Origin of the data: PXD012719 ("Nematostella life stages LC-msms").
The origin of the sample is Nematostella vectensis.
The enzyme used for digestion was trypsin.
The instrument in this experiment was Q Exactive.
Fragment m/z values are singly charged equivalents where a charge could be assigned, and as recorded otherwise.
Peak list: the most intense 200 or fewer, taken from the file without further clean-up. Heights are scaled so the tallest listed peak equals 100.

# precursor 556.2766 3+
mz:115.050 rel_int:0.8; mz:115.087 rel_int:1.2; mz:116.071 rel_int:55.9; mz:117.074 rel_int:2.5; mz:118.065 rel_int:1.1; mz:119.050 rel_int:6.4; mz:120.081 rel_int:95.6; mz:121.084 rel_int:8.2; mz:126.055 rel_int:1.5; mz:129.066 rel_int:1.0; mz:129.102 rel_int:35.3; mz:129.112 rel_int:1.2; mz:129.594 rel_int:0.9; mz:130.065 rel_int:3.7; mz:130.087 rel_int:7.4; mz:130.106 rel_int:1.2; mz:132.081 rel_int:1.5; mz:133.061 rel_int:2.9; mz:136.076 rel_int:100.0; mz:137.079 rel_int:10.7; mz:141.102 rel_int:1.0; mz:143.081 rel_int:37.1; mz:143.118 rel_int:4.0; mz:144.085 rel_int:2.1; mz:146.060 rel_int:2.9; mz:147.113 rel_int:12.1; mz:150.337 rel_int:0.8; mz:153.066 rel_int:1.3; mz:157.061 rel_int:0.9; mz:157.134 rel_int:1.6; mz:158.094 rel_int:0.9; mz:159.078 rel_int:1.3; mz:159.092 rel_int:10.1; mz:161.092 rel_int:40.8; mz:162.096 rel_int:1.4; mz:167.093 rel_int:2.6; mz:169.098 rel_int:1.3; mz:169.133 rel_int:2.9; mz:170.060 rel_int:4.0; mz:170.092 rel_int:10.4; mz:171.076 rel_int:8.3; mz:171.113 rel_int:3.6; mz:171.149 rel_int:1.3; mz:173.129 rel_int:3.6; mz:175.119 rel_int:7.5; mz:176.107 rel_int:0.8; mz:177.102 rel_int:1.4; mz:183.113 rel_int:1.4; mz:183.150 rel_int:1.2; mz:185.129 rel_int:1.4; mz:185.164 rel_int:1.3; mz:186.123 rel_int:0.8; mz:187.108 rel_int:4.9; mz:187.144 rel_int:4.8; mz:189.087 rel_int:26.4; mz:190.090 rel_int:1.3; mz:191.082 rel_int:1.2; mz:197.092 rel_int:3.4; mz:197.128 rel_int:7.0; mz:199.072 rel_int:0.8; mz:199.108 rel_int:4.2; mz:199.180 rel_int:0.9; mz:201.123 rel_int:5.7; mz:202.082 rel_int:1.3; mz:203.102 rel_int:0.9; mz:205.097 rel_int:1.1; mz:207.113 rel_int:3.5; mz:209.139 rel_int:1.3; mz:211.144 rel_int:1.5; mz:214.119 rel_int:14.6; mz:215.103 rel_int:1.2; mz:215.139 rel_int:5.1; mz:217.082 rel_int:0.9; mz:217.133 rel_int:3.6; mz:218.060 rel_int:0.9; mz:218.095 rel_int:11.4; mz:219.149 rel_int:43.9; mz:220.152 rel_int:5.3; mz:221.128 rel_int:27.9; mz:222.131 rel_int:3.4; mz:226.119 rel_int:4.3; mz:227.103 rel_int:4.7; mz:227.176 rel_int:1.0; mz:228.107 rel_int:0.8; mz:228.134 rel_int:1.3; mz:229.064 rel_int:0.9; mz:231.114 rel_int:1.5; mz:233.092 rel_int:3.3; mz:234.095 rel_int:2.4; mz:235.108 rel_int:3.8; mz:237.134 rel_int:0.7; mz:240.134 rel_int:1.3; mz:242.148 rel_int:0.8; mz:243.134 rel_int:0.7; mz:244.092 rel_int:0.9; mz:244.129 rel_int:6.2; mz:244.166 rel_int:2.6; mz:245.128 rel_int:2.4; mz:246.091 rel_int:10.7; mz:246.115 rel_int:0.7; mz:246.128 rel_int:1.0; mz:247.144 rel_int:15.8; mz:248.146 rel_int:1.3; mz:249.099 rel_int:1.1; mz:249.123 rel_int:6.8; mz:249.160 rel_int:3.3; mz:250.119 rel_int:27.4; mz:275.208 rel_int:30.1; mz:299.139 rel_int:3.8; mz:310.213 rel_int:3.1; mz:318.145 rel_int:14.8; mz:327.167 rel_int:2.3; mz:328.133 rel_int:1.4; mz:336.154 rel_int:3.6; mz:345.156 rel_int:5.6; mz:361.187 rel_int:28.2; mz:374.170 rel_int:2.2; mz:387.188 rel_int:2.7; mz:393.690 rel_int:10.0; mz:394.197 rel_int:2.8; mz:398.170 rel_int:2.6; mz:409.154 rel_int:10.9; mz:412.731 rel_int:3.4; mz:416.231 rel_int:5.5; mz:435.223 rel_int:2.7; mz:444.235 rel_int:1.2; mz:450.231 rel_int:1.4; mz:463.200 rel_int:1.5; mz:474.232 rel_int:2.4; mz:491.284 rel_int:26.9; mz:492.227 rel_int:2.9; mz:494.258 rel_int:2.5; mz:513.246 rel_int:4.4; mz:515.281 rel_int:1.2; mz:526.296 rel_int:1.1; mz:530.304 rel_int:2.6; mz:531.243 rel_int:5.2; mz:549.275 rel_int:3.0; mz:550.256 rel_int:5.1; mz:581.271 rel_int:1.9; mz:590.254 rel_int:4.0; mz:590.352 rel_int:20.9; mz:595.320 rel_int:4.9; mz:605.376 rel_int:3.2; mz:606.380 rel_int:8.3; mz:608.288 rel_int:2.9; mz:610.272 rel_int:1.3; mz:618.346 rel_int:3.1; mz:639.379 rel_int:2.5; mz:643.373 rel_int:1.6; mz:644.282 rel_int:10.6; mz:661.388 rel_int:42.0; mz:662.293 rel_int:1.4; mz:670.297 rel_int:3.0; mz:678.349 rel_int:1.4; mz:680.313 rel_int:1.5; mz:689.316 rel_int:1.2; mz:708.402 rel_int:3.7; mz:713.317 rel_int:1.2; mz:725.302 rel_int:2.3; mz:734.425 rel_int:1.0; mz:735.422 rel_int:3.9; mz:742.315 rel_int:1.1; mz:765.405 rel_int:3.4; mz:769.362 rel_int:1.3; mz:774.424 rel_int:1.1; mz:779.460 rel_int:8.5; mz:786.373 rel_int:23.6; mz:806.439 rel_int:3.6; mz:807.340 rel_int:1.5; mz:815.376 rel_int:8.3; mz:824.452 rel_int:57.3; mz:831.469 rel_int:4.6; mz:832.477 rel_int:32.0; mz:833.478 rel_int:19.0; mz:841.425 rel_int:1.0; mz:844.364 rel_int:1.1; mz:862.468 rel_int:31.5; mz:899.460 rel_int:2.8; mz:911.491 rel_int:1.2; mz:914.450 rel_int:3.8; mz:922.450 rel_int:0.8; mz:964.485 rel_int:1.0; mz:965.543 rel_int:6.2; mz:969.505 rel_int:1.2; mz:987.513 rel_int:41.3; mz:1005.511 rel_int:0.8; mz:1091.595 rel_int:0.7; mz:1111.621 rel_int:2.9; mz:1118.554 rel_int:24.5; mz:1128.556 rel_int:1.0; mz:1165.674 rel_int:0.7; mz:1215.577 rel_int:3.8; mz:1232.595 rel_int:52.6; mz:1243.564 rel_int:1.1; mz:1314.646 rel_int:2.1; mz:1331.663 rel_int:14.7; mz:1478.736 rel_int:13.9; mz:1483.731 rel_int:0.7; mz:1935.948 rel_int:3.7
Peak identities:
* 147.113 = y1
* 275.208 = y2
* 491.284 = y4
* 590.352 = y5
* 661.388 = y6
* 824.452 = y7
* 412.731 = y7^2+
* 987.513 = y8
* 494.258 = y8^2+
* 1118.554 = y9
* 1232.595 = y10
* 1331.663 = y11
* 1478.736 = y12
* 189.087 = b2
* 336.154 = b3
* 435.223 = b4
* 680.313 = b6
* 129.102 = y1-H2O
* 130.087 = y1-NH3
* 129.594 = y2-NH3^2+
* 187.108 = y3-NH3^2+
* 643.373 = y6-H2O
* 806.439 = y7-H2O
* 969.505 = y8-H2O
* 1215.577 = y10-NH3
* 608.288 = y10-NH3^2+
* 1314.646 = y11-NH3
* 171.076 = b2-H2O
* 318.145 = b3-H2O
* 662.293 = b6-H2O
* 161.092 = a2
* 143.118 = internal AV-CO
* 171.113 = internal AV
* 173.129 = internal VT-CO
* 183.113 = internal VT-H2O
* 186.123 = internal VN-CO
* 199.072 = internal TD-H2O
* 201.123 = internal VT
* 207.113 = internal YA-CO
* 214.119 = internal VN
* 217.082 = internal TD
* 218.095 = internal NM-CO
* 219.149 = internal FV-CO
* 221.128 = internal TF-CO
* 231.114 = internal TF-H2O
* 235.108 = internal YA
* 244.129 = internal DK
* 246.091 = internal NM
* 247.144 = internal FV
* 249.123 = internal TF
* 345.156 = internal VNM
* 361.187 = internal FVN
* 387.188 = internal AVTD
* 398.170 = internal YYA
* 409.154 = internal NMY
* 492.227 = internal FVNM
* 120.081 = imm F
* 136.076 = imm Y
* 121.084 = imm F isotope
* 137.079 = imm Y isotope
* 162.096 = a2 isotope
* 190.090 = b2 isotope
* 220.152 = internal FV-CO isotope
* 222.131 = internal TF-CO isotope
* 248.146 = internal FV isotope
Sequence: STFVNMYYAVTDKK, probability 99%
Precursor error: +0.4 ppm
Explained intensity: 63%
Species: Nematostella vectensis
Observed mass: 1665.808 Da
Order taken from the database: S1-T2, T11-D12